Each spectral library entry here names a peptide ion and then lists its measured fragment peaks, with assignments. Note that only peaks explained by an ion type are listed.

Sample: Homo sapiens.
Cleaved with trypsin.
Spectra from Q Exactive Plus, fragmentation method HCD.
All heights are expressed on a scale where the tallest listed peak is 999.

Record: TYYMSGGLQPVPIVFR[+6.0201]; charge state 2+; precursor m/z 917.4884
(181.140;96) [y1]  (183.150;42) [int(PI-CO)]  (211.145;25) [int(PI)]  (219.081;21) [int(MS)]  (228.134;29) [int(GGL)]  (237.124;428) [a2]  (265.119;461) [b2]  (267.116;71) [int(YM-CO)]  (295.112;38) [int(YM)]  (299.140;24) [int(YY-CO)]
(310.213;28) [int(VPI)]  (315.168;44) [int(SGGL)]  (327.135;30) [int(YY)]  (328.208;89) [y2]  (364.134;19) [int(YMS-H2O)]  (382.145;35) [int(YMS)]  (410.174;21) [b3-H2O]  (427.276;56) [y3]  (428.182;275) [b3]  (620.388;56) [y5-NH3]
(637.413;414) [y5]  (736.487;24) [y6]  (833.535;999) [y7]  (845.388;28) [a8]  (855.376;38) [b8-H2O]  (873.387;31) [b8]  (961.595;320) [y8]  (1074.686;107) [y9]  (1131.701;170) [y10]  (1188.721;355) [y11]
(1258.726;37) [y12-NH3]  (1275.754;524) [y12]  (1406.798;253) [y13]  (1569.858;114) [y14]
Posterior probability: 99%

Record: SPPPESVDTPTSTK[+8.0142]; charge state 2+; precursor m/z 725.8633
(155.128;76) [y1]  (157.097;999) [a2]  (167.082;47) [b2-H2O]  (185.092;505) [b2]  (195.113;65) [int(PP)]  (227.102;47) [int(PE)]  (256.175;41) [y2]  (264.135;92) [b3-H2O]  (282.145;179) [b3]  (324.154;51) [int(PPE)]
(343.208;76) [y3]  (541.307;135) [y5]  (576.294;41) [y11-H2O++]  (585.294;140) [y11++]  (633.820;799) [y12++]  (642.354;109) [y6]  (682.341;208) [y13++]  (757.381;97) [y7]  (943.482;119) [y9]  (1169.579;405) [y11]
(1248.630;72) [y12-H2O]  (1249.615;38) [y12-NH3]  (1266.634;929) [y12]
Posterior probability: 99%